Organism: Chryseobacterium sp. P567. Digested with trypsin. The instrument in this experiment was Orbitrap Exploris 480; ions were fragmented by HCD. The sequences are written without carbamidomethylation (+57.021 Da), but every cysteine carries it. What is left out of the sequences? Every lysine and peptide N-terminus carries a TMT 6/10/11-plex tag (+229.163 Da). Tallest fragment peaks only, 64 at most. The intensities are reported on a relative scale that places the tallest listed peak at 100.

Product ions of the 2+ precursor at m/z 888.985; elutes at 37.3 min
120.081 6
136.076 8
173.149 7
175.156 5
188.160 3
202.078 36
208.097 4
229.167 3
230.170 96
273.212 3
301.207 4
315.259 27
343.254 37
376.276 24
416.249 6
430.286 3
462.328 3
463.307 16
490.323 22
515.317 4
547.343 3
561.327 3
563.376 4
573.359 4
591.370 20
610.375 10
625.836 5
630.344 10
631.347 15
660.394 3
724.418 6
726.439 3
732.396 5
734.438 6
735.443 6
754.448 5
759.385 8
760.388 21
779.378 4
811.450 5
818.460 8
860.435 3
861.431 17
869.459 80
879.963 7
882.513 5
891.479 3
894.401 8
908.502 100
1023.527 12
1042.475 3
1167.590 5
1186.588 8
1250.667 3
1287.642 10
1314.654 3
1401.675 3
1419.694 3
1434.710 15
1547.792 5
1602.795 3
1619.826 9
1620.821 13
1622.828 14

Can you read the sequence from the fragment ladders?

The 2+ precursor at m/z 888.985 corresponds to a neutral mass of 1775.955 Da.

y series, reading in from the C-terminus, initial value water plus a proton (19.018):
y1 376.276: +357.258 = K(+229.16)
y2 463.307: +87.031 = S
y3 610.375: +147.068 = F
y4 724.418: +114.043 = N
y5 811.450: +87.032 = S
y6 908.502: +97.052 = P
y7 1023.527: +115.025 = D
y8 1186.588: +163.061 = Y
y9 1287.642: +101.054 = T
y10 1434.710: +147.068 = F
Delta (MH+ - last y): 342.25 = L/I with the terminal +229.16

b series, reading in from the N-terminus, initial value a proton (1.007):
b1 343.254: +342.247 = L/I with the terminal +229.16
b2 490.323: +147.069 = F
b3 591.370: +101.047 = T
b5 869.459: +278.089 = a gap that may be D + Y, or F + M, or M + M(+15.99) (this step gives no order)
b? 1167.590: +298.131 = a gap, left open
b? 1314.654: +147.064 = F
b? 1401.675: +87.021 = S
From the end of the b ladder to the whole peptide (MH+, less water): 357.28 = K(+229.16)

Match: IFTYDPSNFSK, calculated mass 1775.950 Da. The ladders do not distinguish L from I.

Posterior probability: 0.99
Fragment ions: y1 376.276; y2 463.307; y3 610.375; y4 724.418; y5 811.450; y6 908.502; y7 1023.527; y8 1186.588; y9 1287.642; y10 1434.710; b1 343.254; b2 490.323; b3 591.370; b5 869.459; b8 1167.590; b9 1314.654; b10 1401.675; y6-NH3 891.479; b3-H2O 573.359; a1 315.259; a2 462.328; a3 563.376; Imm-F 120.081; Imm-Y 136.076; intact tag 230.170